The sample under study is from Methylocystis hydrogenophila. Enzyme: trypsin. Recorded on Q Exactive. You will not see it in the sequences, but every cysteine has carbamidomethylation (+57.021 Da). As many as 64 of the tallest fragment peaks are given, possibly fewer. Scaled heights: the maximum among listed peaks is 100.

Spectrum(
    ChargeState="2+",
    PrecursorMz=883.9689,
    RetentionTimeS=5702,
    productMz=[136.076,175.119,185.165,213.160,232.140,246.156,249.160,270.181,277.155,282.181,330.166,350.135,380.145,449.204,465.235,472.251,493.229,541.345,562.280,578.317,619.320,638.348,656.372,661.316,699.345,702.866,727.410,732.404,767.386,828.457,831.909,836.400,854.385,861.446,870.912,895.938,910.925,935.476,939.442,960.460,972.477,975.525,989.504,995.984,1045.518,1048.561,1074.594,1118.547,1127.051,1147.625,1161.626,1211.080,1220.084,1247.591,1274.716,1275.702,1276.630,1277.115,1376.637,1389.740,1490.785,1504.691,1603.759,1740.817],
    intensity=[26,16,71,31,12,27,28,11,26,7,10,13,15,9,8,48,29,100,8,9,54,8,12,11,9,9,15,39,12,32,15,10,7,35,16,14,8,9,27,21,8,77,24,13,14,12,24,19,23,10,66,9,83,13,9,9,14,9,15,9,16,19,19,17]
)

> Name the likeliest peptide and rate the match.
IYTDISVFTADPVIGR, very high, 99%

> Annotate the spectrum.
ion	m/z
y1	175.119
y2	232.140
y5	541.345
y6	656.372
y7	727.410
y8	828.457
y9	975.525
y10	1074.594
y11	1161.626
y12	1274.716
y13	1389.740
y14	1490.785
b2	277.155
b4	493.229
a2	249.160
a4	465.235
int(VIG)	270.181
int(TDI)	330.166
int(YTD)	380.145
immonium Y	136.076

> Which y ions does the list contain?
y1, y2, y5, y6, y7, y8, y9, y10, y11, y12, y13 and y14.

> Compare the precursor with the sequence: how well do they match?
With a calculated m/z of 883.9698, the error comes to -1.0 ppm.

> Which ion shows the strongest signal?
Assignment for m/z 541.345: y5, i.e. the last 5 residues (PVIGR), charge 1+.